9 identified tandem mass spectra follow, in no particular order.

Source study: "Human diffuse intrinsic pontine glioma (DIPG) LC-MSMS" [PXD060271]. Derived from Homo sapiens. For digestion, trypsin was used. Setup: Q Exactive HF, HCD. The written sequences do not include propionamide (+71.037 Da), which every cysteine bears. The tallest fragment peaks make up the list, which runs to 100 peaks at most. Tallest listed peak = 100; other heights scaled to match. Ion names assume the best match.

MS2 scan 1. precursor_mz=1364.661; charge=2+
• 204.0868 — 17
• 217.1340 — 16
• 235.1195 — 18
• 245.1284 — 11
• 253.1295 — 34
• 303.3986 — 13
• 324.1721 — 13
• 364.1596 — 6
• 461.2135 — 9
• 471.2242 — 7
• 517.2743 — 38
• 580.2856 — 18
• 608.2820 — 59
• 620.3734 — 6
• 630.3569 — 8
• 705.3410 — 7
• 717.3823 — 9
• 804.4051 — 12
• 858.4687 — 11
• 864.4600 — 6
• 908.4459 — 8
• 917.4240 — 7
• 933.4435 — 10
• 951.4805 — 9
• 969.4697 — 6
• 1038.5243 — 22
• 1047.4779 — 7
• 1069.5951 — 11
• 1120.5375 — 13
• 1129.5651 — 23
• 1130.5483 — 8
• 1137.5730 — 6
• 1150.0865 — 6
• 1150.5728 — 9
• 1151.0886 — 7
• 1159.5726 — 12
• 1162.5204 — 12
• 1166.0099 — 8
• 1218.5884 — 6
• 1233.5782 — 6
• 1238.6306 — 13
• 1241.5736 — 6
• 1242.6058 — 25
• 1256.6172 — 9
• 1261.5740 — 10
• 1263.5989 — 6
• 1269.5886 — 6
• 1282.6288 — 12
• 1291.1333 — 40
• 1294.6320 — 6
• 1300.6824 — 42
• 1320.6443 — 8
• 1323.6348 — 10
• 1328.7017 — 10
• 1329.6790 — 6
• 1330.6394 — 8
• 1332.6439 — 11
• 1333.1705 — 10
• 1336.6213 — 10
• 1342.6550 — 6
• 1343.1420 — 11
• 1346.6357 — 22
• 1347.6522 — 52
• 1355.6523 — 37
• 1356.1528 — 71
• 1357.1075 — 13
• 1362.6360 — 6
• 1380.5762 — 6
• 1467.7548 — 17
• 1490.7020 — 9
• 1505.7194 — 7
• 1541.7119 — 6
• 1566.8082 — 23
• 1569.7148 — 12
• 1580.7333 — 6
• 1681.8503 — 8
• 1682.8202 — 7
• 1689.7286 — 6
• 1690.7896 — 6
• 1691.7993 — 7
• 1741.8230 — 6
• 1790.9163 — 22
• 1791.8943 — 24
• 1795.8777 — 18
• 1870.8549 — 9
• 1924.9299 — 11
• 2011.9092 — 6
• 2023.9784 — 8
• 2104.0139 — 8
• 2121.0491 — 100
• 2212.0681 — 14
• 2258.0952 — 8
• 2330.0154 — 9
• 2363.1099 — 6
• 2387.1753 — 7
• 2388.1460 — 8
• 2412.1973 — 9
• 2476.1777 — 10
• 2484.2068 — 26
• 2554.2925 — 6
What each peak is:
217.1340: a2
235.1195: internal HP
245.1284: b2
324.1721: b3-H2O
364.1596: internal PEH
461.2135: internal PPEH
471.2242: b4
517.2743: y5
580.2856: a5
608.2820: b5
630.3569: y6
705.3410: b6
717.3823: y7
804.4051: b7
864.4600: y8
933.4435: b8
951.4805: y9
1038.5243: y10
1047.4779: b9
1120.5375: y21-H2O^2
1129.5651: y21^2
1137.5730: y11
1162.5204: b10
1233.5782: y23-H2O^2
1238.6306: y12
1242.6058: y23^2
1261.5740: b11
1282.6288: y24-NH3^2
1291.1333: y24^2
1355.6523: precursor-H2O^2
1356.1528: precursor-NH3^2
1362.6360: b12
1467.7548: y14
1490.7020: b13
1566.8082: y15
1681.8503: y16
1690.7896: b15
1691.7993: b15 isotope
1795.8777: y17
1924.9299: y18
2011.9092: b18
2023.9784: y19
2104.0139: y20-NH3
2121.0491: y20
2212.0681: b20
2258.0952: y21
2363.1099: b22-NH3
2387.1753: y22
2484.2068: y23
Suggested sequence: FPPEHPVENDVTQTVSSFSLPASSR
Confidence: 0.99

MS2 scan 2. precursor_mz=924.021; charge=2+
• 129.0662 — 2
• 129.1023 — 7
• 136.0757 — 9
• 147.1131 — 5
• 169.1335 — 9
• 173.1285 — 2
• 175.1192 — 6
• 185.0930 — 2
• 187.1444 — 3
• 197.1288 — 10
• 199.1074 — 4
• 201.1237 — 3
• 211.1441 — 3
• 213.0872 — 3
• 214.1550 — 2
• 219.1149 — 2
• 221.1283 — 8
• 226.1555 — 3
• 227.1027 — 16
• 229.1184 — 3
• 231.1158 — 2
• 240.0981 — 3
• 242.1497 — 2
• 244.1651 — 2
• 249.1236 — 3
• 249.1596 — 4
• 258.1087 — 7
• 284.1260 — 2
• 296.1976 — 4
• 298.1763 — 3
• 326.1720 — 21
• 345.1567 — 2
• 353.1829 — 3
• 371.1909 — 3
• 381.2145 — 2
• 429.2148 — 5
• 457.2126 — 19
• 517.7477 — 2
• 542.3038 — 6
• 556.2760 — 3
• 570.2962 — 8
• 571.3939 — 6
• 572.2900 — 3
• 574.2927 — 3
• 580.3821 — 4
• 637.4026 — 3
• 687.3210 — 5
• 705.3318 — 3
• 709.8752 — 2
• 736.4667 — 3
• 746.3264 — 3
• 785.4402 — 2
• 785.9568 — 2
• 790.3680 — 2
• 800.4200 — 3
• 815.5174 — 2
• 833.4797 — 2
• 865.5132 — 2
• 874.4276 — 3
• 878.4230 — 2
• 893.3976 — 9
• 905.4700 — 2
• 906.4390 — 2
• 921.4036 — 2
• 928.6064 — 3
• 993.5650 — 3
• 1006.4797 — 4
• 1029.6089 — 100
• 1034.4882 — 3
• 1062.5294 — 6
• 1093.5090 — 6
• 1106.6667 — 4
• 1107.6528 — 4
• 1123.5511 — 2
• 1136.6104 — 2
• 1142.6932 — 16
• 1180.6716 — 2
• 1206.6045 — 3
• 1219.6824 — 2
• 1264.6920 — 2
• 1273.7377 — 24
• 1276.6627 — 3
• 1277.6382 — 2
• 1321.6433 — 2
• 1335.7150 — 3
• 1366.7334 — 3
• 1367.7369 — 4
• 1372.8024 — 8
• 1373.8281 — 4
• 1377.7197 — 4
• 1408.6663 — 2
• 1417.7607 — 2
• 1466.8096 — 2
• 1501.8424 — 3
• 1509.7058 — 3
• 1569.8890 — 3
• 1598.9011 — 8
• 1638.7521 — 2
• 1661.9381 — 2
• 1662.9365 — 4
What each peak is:
169.1335: internal PV-CO
175.1192: y1
197.1288: internal PV
199.1074: internal PE-CO
201.1237: internal EV-CO
211.1441: internal IP
221.1283: a2
227.1027: internal PE
229.1184: internal EV
231.1158: b2-H2O
249.1236: b2
326.1720: internal PEV
457.2126: b4-H2O
556.2760: b5-H2O
570.2962: internal PEVMI
571.3939: y5
574.2927: b5
687.3210: b6-H2O
705.3318: b6
1029.6089: y9
1142.6932: y10
1273.7377: y11
1372.8024: y12
1501.8424: y13
1598.9011: y14
Suggested sequence: TFPEVMIPVFDILLGR
Confidence: 0.90

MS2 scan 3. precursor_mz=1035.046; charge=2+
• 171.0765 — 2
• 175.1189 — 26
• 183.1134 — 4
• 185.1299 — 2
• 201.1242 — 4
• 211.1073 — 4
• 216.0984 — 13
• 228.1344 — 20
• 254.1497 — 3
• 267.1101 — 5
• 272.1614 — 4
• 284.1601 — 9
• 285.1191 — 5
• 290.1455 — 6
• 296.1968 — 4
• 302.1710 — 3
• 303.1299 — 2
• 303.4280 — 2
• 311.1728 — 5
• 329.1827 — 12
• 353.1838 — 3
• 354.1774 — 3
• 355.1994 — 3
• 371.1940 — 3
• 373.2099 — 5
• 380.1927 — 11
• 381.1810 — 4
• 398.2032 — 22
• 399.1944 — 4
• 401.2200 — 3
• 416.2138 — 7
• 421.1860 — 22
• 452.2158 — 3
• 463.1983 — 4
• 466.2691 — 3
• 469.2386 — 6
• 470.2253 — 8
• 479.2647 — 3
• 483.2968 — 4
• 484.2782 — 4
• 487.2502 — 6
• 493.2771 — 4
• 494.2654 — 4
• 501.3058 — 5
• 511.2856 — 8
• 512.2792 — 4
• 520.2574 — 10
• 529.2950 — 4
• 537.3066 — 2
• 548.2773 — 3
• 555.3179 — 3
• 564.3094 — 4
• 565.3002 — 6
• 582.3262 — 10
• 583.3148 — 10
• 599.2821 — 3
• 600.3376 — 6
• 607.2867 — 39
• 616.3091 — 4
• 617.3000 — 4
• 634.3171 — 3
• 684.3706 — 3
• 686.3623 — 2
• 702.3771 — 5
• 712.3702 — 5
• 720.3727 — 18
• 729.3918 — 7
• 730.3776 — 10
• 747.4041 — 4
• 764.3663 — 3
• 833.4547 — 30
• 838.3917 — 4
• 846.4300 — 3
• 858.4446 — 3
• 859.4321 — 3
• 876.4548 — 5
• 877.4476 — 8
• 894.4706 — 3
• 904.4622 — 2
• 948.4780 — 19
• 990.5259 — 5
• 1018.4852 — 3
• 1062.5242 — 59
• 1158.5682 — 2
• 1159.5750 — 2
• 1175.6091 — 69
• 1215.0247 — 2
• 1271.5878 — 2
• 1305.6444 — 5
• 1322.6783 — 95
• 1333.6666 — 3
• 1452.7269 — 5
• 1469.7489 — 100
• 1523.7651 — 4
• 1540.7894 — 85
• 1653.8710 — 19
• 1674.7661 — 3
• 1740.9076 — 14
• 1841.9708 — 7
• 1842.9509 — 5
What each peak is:
175.1189: y1
183.1134: internal SL-H2O
185.1299: internal LA
201.1242: internal SL
211.1073: b2-NH3
216.0984: internal NT
228.1344: b2
254.1497: internal SLA-H2O
272.1614: internal SLA
284.1601: internal TSL-H2O
285.1191: internal NTS-H2O
290.1455: y2
302.1710: internal TSL
303.1299: internal NTS
311.1728: b3-H2O
329.1827: b3
373.2099: internal TSLA
398.2032: b4-H2O
416.2138: b4
421.1860: y3
479.2647: internal LAFF
501.3058: a5
511.2856: b5-H2O
520.2574: y4
529.2950: b5
582.3262: b6-H2O
583.3148: b6-NH3
600.3376: b6
607.2867: y5
720.3727: y6
729.3918: b7-H2O
730.3776: b7-NH3
747.4041: b7
833.4547: y7
876.4548: b8-H2O
877.4476: b8-NH3
894.4706: b8
948.4780: y8
990.5259: b9-NH3
1062.5242: y9
1175.6091: y10
1305.6444: y11-NH3
1322.6783: y11
1452.7269: y12-NH3
1469.7489: y12
1523.7651: y13-NH3
1540.7894: y13
1653.8710: y14
1740.9076: y15
Suggested sequence: LNTSLAFFLNDLLSVMDR
Confidence: 0.98

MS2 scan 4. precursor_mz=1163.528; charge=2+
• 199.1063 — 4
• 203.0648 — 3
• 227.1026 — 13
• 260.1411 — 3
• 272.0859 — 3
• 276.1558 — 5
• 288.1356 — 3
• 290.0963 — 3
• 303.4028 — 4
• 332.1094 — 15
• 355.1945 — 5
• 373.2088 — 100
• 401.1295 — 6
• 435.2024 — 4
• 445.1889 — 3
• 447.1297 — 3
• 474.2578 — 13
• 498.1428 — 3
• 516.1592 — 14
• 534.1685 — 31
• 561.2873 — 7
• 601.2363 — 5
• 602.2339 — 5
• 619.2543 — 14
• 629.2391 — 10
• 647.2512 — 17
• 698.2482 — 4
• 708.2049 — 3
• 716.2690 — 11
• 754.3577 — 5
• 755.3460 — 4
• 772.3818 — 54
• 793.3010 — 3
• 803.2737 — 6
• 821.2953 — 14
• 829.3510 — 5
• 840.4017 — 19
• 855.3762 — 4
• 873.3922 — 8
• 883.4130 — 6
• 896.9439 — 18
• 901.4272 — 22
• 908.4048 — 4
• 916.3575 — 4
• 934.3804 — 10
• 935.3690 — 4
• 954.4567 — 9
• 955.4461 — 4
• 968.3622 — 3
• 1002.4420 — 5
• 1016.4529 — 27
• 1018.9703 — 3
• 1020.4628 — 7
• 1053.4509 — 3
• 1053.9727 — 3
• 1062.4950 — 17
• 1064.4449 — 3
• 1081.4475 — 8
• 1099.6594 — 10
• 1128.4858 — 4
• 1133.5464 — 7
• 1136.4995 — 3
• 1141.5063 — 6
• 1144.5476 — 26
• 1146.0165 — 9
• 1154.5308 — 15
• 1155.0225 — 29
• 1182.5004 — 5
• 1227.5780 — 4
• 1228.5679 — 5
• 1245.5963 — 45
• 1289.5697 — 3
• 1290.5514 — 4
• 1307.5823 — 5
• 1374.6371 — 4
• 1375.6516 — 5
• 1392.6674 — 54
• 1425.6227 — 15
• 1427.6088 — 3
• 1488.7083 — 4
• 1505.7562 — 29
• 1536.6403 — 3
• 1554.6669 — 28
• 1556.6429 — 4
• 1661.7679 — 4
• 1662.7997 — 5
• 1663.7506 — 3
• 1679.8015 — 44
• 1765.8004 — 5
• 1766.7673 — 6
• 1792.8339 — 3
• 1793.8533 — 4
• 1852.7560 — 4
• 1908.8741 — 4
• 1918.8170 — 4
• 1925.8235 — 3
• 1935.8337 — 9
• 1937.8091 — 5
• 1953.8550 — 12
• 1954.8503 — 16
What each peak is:
199.1063: internal TP
203.0648: b2
227.1026: internal EP
260.1411: internal IC-CO
272.0859: b3-H2O
276.1558: y2
288.1356: internal IC
290.0963: b3
332.1094: internal DSE
355.1945: y3-H2O
373.2088: y3
401.1295: b4-H2O
474.2578: y4
516.1592: b5-H2O
534.1685: b5
561.2873: y5
619.2543: a6
629.2391: b6-H2O
647.2512: b6
772.3818: y7
793.3010: a7
821.2953: b7
840.4017: y14^2
883.4130: y8-H2O
896.9439: y15^2
901.4272: y8
934.3804: b8
954.4567: y16^2
1016.4529: y9
1018.9703: y17^2
1053.4509: a9
1053.9727: y18-NH3^2
1062.4950: y18^2
1081.4475: b9
1144.5476: y10
1154.5308: precursor-H2O^2
1155.0225: precursor-NH3^2
1182.5004: b10
1227.5780: y11-H2O
1228.5679: y11-NH3
1245.5963: y11
1375.6516: y12-NH3
1392.6674: y12
1425.6227: b12
1488.7083: y13-NH3
1505.7562: y13
1536.6403: b13-H2O
1554.6669: b13
1679.8015: y14
1935.8337: b17-H2O
1953.8550: b17
1954.8503: b17 isotope
Suggested sequence: SDSEDICLFTKDEPNSTPEK
Confidence: 0.99

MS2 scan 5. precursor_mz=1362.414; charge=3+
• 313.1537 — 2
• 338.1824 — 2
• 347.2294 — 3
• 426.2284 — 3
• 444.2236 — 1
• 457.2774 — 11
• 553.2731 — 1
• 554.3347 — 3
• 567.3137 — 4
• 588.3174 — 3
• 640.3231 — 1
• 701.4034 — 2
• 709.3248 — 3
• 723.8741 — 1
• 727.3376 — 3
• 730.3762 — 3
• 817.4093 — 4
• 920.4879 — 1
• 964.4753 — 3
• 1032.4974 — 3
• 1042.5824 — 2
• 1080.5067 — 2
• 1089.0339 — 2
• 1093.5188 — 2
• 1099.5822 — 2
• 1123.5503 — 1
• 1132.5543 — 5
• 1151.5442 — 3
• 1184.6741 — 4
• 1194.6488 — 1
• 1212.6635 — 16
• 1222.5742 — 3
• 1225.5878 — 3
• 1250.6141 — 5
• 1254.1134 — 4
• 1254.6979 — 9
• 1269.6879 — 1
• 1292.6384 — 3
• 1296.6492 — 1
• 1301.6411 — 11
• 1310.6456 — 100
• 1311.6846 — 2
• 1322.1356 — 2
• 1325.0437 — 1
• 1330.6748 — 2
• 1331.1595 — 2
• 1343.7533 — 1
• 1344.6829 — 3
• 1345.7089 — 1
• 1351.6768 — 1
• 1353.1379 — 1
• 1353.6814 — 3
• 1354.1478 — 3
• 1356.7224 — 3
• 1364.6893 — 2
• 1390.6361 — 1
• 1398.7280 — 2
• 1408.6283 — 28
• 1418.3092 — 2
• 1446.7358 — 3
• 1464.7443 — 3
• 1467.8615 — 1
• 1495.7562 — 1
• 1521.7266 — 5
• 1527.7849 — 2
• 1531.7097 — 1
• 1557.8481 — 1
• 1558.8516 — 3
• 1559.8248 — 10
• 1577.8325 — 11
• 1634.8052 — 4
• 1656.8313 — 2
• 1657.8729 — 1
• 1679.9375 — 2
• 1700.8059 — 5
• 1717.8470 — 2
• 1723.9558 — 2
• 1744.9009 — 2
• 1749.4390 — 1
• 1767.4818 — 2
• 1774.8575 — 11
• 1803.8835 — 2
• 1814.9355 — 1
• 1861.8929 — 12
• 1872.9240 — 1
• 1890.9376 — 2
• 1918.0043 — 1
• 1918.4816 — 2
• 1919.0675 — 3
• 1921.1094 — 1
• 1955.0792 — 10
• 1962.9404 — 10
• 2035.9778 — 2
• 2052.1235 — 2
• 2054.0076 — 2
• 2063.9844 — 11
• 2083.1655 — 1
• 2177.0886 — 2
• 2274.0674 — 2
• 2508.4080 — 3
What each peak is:
313.1537: internal SPQ
338.1824: b3
457.2774: y4
553.2731: b5
588.3174: y5
701.4034: y6
709.3248: b7-H2O
723.8741: b14-H2O^2
727.3376: b7
1080.5067: b10
1123.5503: a11
1151.5442: b11
1250.6141: b12
1254.6979: y24^2
1343.7533: y13
1356.7224: precursor-NH3^3
1418.3092: y27^2
1446.7358: b14-H2O
1464.7443: b14
1559.8248: b15-H2O
1577.8325: b15
1679.9375: y32^2
1749.4390: b34^2
1872.9240: b18-NH3
1955.0792: y19
2083.1655: y20
2508.4080: y24
Suggested sequence: IHSSQSSPQQAVLTIPSQLKPLSVNTSGGVQTILMPVNK
Confidence: 0.90

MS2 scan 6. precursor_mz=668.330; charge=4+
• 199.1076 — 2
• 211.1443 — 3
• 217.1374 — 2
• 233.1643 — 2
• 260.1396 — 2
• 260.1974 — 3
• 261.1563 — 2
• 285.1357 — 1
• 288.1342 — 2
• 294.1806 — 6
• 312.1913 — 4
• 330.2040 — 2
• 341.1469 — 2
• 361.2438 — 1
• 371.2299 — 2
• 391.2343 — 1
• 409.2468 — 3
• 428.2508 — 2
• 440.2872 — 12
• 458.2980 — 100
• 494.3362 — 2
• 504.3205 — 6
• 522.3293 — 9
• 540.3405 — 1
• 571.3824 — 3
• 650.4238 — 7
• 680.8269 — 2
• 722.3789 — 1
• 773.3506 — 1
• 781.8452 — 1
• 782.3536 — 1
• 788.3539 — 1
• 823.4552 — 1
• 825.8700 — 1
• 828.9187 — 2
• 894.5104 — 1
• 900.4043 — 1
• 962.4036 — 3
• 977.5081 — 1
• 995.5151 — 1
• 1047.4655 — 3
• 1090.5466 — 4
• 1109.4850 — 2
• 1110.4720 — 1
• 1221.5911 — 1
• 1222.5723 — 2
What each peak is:
261.1563: y2
722.3789: b7
773.3506: y14-NH3^2
781.8452: y14^2
782.3536: y14^2 isotope
788.3539: y7
962.4036: y8
1109.4850: y9
1222.5723: y10
Suggested sequence: LGATIEHISVSPAGDLFCTSHSDNK
Confidence: 0.90

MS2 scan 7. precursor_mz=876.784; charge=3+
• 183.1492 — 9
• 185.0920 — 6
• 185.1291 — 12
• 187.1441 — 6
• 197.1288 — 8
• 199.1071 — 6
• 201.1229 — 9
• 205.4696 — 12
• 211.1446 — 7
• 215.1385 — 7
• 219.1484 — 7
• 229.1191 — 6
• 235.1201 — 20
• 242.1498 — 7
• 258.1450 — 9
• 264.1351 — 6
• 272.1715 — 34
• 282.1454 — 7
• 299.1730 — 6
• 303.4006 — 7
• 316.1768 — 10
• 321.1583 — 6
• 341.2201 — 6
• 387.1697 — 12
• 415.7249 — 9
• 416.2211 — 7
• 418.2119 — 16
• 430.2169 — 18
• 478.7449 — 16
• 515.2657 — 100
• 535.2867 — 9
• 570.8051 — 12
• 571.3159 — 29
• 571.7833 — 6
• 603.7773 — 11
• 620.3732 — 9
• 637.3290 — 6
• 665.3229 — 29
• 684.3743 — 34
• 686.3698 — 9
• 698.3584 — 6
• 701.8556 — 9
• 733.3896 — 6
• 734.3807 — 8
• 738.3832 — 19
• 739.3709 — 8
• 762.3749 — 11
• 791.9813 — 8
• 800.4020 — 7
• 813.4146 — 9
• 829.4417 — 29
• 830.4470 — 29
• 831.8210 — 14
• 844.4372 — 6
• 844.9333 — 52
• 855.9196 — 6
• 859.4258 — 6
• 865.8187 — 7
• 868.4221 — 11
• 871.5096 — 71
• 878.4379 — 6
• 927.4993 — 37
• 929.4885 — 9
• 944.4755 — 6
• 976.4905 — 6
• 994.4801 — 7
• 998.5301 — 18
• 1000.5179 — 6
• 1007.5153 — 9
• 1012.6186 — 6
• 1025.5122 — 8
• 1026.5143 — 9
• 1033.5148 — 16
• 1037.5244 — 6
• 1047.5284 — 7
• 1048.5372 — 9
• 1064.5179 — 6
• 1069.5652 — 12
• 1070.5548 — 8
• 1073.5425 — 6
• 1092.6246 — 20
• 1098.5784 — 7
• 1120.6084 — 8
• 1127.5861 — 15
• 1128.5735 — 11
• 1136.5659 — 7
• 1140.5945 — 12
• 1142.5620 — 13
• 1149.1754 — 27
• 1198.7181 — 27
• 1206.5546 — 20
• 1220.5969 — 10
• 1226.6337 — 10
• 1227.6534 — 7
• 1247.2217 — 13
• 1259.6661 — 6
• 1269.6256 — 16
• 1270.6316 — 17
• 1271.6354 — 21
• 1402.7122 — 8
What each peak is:
201.1229: a2
229.1191: b2
258.1450: a3
321.1583: y2
415.7249: y7^2
418.2119: y3
430.2169: b8^2
478.7449: b9^2
515.2657: y4
535.2867: b10^2
570.8051: b11^2
637.3290: a6
665.3229: b6
701.8556: b13^2
734.3807: a7
762.3749: b7
813.4146: y7-NH3
830.4470: y7
859.4258: b8
927.4993: y8
998.5301: y9
1048.5372: b20-H2O^2
1069.5652: b10
1127.5861: y10
1140.5945: b11
1226.6337: y11
1402.7122: b13
Suggested sequence: LDGHELPPPIAFDVEAPTTLPPCK
Confidence: 0.99

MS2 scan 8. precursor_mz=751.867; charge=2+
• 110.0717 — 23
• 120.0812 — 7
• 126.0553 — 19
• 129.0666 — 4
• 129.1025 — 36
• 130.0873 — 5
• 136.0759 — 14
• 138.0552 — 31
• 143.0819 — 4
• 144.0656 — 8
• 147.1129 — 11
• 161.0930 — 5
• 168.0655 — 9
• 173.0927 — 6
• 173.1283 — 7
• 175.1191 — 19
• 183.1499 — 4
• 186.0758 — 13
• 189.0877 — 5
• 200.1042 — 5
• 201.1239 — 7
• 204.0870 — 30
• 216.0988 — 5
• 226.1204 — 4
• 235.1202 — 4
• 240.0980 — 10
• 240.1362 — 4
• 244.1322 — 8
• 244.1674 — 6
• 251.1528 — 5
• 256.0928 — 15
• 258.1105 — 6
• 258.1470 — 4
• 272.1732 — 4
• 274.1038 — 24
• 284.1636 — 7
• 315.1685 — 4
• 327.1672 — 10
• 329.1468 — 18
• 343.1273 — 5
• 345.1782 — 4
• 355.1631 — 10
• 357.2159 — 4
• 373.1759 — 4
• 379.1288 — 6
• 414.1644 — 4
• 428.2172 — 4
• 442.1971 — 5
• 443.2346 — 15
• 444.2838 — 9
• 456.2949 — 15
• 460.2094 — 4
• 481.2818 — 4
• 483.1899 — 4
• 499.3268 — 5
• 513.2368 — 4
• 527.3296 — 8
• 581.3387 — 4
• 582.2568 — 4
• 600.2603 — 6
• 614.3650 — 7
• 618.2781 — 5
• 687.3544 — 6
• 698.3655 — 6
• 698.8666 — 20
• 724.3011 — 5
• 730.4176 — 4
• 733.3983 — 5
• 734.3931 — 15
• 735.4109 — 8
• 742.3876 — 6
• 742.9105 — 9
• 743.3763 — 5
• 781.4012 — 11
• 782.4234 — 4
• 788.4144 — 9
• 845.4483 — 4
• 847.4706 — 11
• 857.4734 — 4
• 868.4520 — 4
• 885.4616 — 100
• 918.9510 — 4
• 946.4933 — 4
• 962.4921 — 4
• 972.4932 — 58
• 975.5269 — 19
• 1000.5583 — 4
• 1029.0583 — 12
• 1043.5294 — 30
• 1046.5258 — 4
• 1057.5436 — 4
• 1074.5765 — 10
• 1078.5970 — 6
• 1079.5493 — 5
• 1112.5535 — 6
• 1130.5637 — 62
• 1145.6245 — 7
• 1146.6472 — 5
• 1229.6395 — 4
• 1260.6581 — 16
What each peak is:
175.1191: y1
240.1362: internal VSA-H2O
256.0928: b3-H2O
258.1470: internal VSA
274.1038: b3
345.1782: a4
355.1631: b4-H2O
373.1759: b4
442.1971: b5-H2O
443.2346: y8^2
456.2949: y4
460.2094: b5
513.2368: b6-H2O
527.3296: y5
600.2603: b7-H2O
614.3650: y6
618.2781: b7
788.4144: y7
885.4616: y8
972.4932: y9
1043.5294: y10
1112.5535: y11-H2O
1130.5637: y11
1229.6395: y12
Suggested sequence: GDTVSASPCSAPLAR
Confidence: 0.99

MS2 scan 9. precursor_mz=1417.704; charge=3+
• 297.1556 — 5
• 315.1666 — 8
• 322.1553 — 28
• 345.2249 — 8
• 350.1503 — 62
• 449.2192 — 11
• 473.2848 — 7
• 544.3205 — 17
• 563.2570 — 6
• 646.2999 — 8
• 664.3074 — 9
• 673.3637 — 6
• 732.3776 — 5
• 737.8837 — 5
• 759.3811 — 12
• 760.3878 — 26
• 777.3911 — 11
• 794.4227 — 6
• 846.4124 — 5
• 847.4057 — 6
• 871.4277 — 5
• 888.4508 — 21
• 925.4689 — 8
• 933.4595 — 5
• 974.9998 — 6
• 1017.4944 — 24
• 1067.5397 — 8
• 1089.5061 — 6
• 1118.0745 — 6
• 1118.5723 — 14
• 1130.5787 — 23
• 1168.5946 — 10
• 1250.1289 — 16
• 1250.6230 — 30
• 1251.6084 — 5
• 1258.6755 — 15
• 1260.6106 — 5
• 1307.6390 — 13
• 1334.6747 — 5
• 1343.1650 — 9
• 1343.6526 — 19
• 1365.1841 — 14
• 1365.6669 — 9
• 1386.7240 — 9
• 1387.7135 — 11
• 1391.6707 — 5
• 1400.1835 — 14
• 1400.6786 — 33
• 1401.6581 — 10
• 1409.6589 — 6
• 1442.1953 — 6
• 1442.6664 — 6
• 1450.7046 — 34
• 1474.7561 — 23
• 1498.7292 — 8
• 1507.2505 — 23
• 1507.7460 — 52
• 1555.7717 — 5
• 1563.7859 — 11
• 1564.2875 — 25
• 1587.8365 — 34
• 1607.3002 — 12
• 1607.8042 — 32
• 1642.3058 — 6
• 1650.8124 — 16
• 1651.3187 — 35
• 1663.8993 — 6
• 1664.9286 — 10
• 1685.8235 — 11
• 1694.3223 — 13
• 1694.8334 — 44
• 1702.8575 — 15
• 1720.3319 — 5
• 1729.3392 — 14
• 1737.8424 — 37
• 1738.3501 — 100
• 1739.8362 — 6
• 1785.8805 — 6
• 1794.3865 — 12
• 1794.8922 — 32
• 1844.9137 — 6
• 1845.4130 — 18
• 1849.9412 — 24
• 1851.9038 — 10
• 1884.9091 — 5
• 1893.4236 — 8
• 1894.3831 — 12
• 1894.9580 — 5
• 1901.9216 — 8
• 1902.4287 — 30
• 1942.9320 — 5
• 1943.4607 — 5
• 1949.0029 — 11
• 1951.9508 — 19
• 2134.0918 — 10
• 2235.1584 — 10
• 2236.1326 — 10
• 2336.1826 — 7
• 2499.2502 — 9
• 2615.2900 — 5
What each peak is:
297.1556: internal VNT-H2O
315.1666: internal VNT
322.1553: a2
345.2249: y3
350.1503: b2
449.2192: b3
473.2848: y4
544.3205: y5
563.2570: b4
646.2999: b5-H2O
664.3074: b5
673.3637: y6
737.8837: y13^2
759.3811: b6-H2O
760.3878: y7
777.3911: b6
794.4227: y14^2
846.4124: b7-H2O
847.4057: b7-NH3
871.4277: y8-NH3
888.4508: y8
925.4689: y16^2
933.4595: b8-H2O
974.9998: y17^2
1017.4944: y9
1067.5397: y19^2
1118.0745: y20^2
1118.5723: y20^2 isotope
1130.5787: y10
1168.5946: y21^2
1250.1289: y22^2
1250.6230: y22^2 isotope
1258.6755: y11
1307.6390: y23^2
1334.6747: b12-NH3
1343.1650: y24^2
1387.7135: y12
1391.6707: y25-NH3^2
1400.1835: y25^2
1400.6786: y25^2 isotope
1442.1953: y26-NH3^2
1450.7046: y26^2
1474.7561: y13
1498.7292: y27-NH3^2
1507.2505: y27^2
1507.7460: y27^2 isotope
1563.7859: y28^2
1564.2875: y28^2 isotope
1587.8365: y14
1607.3002: y29^2
1607.8042: y29^2 isotope
1642.3058: y30-NH3^2
1650.8124: y30^2
1651.3187: y30^2 isotope
1685.8235: y15-NH3
1694.3223: y31^2
1694.8334: y31^2 isotope
1702.8575: y15
1729.3392: y32-NH3^2
1737.8424: y32^2
1738.3501: y32^2 isotope
1785.8805: y33-NH3^2
1794.3865: y33^2
1794.8922: y33^2 isotope
1844.9137: y34^2
1845.4130: b33-H2O^2
1849.9412: y16
1893.4236: y35-NH3^2
1901.9216: y35^2
1902.4287: y35^2 isotope
1942.9320: y36-NH3^2
1949.0029: y17
2134.0918: y19
2235.1584: y20
2336.1826: y21
2499.2502: y22
Suggested sequence: YWVNTLSSSSLLTNADYTTGQVFDLSEKLEQSEAQLGR
Confidence: 0.99